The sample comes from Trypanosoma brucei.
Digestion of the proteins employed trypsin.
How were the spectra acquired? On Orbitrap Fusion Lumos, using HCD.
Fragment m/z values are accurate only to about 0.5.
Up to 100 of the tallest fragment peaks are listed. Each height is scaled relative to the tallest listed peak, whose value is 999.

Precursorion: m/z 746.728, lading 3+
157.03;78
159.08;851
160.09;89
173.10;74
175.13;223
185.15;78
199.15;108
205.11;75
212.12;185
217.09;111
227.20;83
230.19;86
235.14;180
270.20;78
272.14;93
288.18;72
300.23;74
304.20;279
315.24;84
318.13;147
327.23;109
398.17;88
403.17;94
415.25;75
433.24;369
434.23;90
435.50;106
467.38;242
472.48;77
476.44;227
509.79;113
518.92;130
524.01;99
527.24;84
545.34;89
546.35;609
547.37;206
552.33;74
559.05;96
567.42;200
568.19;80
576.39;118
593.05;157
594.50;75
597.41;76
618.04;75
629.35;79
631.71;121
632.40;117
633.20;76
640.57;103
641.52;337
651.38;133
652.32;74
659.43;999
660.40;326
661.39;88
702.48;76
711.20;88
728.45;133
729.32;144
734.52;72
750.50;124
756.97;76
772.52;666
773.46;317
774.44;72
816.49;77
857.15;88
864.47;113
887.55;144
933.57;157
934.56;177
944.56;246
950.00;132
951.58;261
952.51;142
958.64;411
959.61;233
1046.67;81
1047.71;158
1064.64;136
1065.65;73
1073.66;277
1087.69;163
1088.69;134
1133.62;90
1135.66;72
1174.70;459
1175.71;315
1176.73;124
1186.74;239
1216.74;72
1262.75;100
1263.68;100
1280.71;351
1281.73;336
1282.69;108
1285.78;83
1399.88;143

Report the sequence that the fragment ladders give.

The precursor m/z of 746.728 at charge 3+ translates to a neutral mass of 2237.162 Da.

Starting from water plus a proton (19.018), the y series reads from the C-terminus:
y1 175.13: +156.11 = R
y2 304.20: +129.07 = E
y3 433.24: +129.04 = E
y4 546.35: +113.11 = L/I
y5 659.43: +113.08 = L/I
y6 772.52: +113.09 = L/I
y7 958.64: +186.12 = W
y8 1087.69: +129.05 = E
y9 1174.70: +87.01 = S
From the final y ion to the full peptide (MH+): 1063.47 = an unassigned stretch

The b series is read from the N-terminus and starts from a proton (1.007):
b2 205.11: +204.10 = possibly F + G, or G + M(+15.99)
b3 318.13: +113.02 = L/I
b5 552.33: +234.20 = possibly A + Y, or F + S, or H + P, or M(+15.99) + S
b6 651.38: +99.05 = V
b7 750.50: +99.12 = V
b8 864.47: +113.97 = N
b9 951.58: +87.11 = S
b10 1064.64: +113.06 = L/I
b12 1280.71: +216.07 = possibly D + T, or E + S

The steps fix (204.10 Da)L(234.20 Da)VVNSLSEWLLLEER, where a mass stands for residues that they leave open. Each L may be isoleucine.

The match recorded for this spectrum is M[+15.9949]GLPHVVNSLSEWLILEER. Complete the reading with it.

M[+15.9949]G accounts for the 204.10 gap (calc. 204.057).
PH accounts for the 234.20 gap (calc. 234.112).
Calculated mass 2237.151 Da; observed 2237.162 Da.

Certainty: 99%
Matched peaks: 159.08 imm(W), 175.13 y1, 205.11 b2, 300.23 b3-H2O, 304.20 y2, 318.13 b3, 433.24 y3, 434.23 y3 iso1, 467.38 b9-H2O^2, 476.44 b9^2, 524.01 b10-H2O^2, 546.35 y4, 547.37 y4 iso1, 552.33 b5, 567.42 b11-H2O^2, 576.39 b11^2, 651.38 b6, 652.32 b6 iso1, 659.43 y5, 660.40 y5 iso1, 750.50 b7, 772.52 y6, 773.46 y6 iso1, 864.47 b8, 951.58 b9, 952.51 b9 iso1, 958.64 y7, 959.61 y7 iso1, 1064.64 b10, 1065.65 b10 iso1, 1087.69 y8, 1088.69 y8 iso1, 1133.62 b11-H2O, 1174.70 y9, 1175.71 y9 iso1, 1280.71 b12, 1281.73 b12 iso1